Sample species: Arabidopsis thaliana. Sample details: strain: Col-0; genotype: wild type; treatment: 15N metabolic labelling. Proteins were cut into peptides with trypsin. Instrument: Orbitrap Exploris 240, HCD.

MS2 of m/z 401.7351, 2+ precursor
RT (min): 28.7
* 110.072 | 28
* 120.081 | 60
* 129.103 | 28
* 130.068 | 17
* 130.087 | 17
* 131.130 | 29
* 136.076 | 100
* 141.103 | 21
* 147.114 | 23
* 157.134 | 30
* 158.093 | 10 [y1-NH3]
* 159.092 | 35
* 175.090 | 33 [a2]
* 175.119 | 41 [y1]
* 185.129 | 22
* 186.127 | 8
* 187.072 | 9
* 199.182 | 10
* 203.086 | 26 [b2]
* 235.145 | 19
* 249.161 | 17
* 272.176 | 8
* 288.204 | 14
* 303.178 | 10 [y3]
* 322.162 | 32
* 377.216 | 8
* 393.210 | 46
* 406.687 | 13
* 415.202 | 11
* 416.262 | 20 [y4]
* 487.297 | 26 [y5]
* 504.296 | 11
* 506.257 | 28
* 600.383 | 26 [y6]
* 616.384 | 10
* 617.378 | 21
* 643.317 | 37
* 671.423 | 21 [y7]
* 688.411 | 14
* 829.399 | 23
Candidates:
#1 MALAIGAR (prob. 99%)
Formula: C34H63N11O9S
Precursor mass error: +3.2 ppm
Intensity explained: 22%
Observed mass: 801.456 Da
Residues whose order the peaks leave open: G6-A7